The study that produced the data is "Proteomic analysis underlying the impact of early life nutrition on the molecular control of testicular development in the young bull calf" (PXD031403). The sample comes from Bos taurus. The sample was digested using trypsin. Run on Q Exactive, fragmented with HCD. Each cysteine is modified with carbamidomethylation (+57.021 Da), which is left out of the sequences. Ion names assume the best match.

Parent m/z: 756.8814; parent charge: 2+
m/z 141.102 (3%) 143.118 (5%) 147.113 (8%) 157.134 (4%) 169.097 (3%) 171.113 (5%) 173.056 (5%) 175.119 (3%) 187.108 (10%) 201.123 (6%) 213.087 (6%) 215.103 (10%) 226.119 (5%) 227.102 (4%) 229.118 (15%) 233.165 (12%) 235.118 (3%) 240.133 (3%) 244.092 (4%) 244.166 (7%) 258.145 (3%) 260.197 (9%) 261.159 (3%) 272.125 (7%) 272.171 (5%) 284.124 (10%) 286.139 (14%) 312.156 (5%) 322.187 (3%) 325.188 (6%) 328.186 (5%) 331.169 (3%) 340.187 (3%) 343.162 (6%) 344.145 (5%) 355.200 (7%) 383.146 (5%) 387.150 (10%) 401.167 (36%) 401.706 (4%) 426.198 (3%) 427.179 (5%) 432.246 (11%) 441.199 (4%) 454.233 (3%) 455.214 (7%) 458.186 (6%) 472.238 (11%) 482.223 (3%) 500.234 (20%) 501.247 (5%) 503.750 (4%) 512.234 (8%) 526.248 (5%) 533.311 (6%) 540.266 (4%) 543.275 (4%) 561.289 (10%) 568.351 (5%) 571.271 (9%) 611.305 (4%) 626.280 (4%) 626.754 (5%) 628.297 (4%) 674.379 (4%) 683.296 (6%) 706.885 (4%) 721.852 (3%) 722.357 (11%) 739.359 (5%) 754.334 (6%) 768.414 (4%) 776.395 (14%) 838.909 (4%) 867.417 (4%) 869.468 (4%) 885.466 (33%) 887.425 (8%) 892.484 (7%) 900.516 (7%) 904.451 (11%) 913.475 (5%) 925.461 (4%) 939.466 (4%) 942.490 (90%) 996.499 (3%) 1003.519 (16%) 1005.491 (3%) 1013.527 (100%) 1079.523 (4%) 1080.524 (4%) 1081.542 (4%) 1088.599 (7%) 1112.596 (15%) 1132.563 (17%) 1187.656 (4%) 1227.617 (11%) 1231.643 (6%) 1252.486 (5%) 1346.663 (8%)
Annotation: [(147.113, "y(1)"), (260.197, "y(2)"), (432.246, "y(4)"), (561.289, "y(5)"), (674.379, "y(6)"), (885.466, "y(8)"), (942.490, "y(9)"), (1013.527, "y(10)"), (1112.596, "y(11)"), (1227.617, "y(12)"), (173.056, "b(2)"), (286.139, "b(3)"), (401.167, "b(4)"), (500.234, "b(5)"), (571.271, "b(6)"), (628.297, "b(7)"), (543.275, "y(5)-18"), (925.461, "y(9)-17"), (996.499, "y(10)-17"), (482.223, "b(5)-18"), (258.145, "a(3)"), (472.238, "a(5)"), (143.118, "int. VA-28"), (171.113, "int. VA"), (187.108, "int. DV-28"), (201.123, "int. DL-28"), (215.103, "int. DV"), (226.119, "int. AGP"), (229.118, "int. DL"), (325.188, "int. PNL"), (328.186, "int. LDV"), (343.162, "int. DVAG"), (344.145, "int. DLD"), (454.233, "int. PNLE"), (626.280, "int. PNLEGD")]
Hits: {"GDLDVAGPNLEGDLK": "99%"}
Chemical formula: C64H105N17O25
Calculated monoisotopic mass: 1511.7468 Da
Precursor error: +1.0 ppm
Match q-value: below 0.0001
Taxon: Bos taurus
Precursor neutral mass: 1511.748 Da
Order not shown by the fragments: G1-D2, P8-N9, G12-D13